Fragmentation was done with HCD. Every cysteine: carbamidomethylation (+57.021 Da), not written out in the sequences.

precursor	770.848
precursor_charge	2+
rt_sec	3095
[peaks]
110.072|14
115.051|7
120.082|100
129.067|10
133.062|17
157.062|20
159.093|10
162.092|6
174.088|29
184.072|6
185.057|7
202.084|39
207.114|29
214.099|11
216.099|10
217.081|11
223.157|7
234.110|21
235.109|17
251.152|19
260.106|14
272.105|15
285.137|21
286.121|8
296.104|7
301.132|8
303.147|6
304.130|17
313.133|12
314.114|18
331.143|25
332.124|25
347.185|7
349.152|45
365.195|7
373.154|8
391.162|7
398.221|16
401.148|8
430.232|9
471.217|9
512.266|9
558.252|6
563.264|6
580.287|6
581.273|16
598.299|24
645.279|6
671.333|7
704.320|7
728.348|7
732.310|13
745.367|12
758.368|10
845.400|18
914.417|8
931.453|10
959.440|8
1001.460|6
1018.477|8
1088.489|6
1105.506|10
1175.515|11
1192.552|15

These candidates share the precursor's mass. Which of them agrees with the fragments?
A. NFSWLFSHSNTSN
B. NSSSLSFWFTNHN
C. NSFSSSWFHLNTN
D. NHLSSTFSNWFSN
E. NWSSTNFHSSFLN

C
In terms of matched b and y ions, the counts are 3 for A, 2 for B, 10 for C, 2 for D and 2 for E.

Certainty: very high, 99%
Identified fragments:
120.082  imm F
349.152  b3+
202.084  b2+
174.088  a2+
207.114  SF-CO internal
332.124  b3-NH3+
331.143  b3-H2O+
598.299  y5+
285.137  FH internal
234.110  y2+
251.152  HL internal
133.062  y1+
235.109  SF internal
398.221  FHL internal
581.273  y5-NH3+
1192.552  y10+
110.072  imm H
745.367  y6+
217.081  y2-NH3+
216.099  y2-H2O+
931.453  y7+
159.093  imm W
1105.506  y9+
471.217  WFH internal
512.266  FHLN internal
914.417  y7-NH3+
1018.477  y8+
115.051  y1-H2O+
223.157  HL-CO internal
728.348  y6-NH3+
185.057  b2-NH3+
365.195  HLN internal
580.287  y5-H2O+
558.252  SWFH internal
1001.460  y8-NH3+
1088.489  y9-NH3+
184.072  b2-H2O+